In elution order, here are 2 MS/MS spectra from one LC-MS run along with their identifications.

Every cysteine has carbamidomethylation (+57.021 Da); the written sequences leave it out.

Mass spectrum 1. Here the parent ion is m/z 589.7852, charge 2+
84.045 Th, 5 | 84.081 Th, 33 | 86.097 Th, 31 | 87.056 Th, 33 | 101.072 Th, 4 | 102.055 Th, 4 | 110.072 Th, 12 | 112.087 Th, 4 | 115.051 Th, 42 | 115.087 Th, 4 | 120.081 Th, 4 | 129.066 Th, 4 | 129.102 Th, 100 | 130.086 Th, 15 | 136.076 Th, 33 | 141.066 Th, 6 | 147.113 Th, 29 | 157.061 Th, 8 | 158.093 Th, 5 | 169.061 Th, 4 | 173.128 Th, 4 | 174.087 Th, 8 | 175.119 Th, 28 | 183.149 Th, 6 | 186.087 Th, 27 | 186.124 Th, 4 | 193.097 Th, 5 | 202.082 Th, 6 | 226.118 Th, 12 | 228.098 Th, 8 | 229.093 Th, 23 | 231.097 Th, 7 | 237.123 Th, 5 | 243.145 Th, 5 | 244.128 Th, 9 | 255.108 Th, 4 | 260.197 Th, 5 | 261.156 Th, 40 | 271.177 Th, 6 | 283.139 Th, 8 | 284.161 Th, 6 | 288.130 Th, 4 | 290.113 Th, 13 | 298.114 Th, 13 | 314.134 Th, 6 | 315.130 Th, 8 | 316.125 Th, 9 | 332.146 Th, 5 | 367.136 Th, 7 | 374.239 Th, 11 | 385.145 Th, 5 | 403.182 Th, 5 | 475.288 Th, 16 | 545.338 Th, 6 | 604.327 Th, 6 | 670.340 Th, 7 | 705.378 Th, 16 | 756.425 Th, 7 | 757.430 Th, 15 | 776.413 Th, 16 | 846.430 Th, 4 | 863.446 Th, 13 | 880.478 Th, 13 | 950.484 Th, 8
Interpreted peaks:
* 147.113 = y1
* 261.156 = y2
* 374.239 = y3
* 475.288 = y4
* 604.327 = y5
* 705.378 = y6
* 776.413 = y7
* 863.446 = y8
* 950.484 = y9
* 115.051 = b1
* 229.093 = b2
* 316.125 = b3
* 129.102 = y1-H2O
* 130.086 = y1-NH3
* 243.145 = y2-H2O
* 244.128 = y2-NH3
* 298.114 = b3-H2O
* 385.145 = b4-H2O
* 87.056 = a1
* 288.130 = a3
* 174.087 = internal NS-CO
* 202.082 = internal NS
* 231.097 = internal TE
* 314.134 = internal TET-H2O
* 332.146 = internal TET
* 403.182 = internal ATET
* 84.045 = E-H2O immonium
* 84.081 = K-NH3 immonium
* 86.097 = L/I immonium
* 102.055 = E immonium
ID: [Carbamyl]-ANSSATETINK
Chance of being right: 0.99
Competing matches: none in contention
Precursor neutral mass: 1177.556 Da

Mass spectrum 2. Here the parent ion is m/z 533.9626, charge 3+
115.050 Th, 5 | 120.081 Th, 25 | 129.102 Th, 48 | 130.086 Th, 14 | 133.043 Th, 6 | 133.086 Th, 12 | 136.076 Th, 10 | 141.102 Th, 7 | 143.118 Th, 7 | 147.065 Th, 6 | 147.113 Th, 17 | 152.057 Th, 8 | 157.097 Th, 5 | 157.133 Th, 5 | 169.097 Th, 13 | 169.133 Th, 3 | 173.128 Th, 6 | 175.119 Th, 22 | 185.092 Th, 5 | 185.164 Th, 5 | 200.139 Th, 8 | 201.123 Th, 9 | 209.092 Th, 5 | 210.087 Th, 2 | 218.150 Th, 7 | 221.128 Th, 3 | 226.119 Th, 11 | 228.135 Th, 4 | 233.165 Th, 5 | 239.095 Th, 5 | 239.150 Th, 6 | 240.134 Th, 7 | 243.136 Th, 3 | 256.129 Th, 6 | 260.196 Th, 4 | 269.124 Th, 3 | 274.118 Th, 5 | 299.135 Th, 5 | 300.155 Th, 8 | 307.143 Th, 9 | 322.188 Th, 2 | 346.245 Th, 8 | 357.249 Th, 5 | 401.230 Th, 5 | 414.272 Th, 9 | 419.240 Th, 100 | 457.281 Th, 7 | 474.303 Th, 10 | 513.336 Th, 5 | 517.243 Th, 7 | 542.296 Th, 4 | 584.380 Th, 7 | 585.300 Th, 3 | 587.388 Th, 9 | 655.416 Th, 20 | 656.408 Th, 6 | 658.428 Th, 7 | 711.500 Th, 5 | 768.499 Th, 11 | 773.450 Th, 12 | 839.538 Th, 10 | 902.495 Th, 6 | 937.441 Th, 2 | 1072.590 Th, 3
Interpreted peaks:
* 147.113 = y1
* 218.150 = y2
* 346.245 = y3
* 474.303 = y4
* 587.388 = y5
* 658.428 = y6
* 773.450 = y7
* 902.495 = y8
* 1072.590 = y10
* 585.300 = b5
* 129.102 = y1-H2O
* 130.086 = y1-NH3
* 200.139 = y2-H2O
* 201.123 = y2-NH3
* 457.281 = y4-NH3
* 269.124 = b2-NH3
* 256.129 = b4-NH3^2
ID: [Carbamyl]-NKLEGLEDALQKAK
Chance of being right: 0.99
Competing matches: none in contention
Precursor neutral mass: 1598.866 Da

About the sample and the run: The origin of the sample is Homo sapiens. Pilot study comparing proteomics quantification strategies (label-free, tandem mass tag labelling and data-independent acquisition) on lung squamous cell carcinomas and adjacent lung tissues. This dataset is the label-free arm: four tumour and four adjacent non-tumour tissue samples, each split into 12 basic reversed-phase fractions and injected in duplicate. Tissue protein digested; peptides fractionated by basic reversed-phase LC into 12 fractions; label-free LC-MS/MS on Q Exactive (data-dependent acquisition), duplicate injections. The sample: material: lung tissue; clinical group: lung squamous cell carcinoma tumor; method: label-free LC-MS/MS, Q Exactive, basic reversed-phase fractionation; fraction: bRPLC fraction 04. The protein sample was treated with trypsin for digestion. Peptide fragmentation: HCD.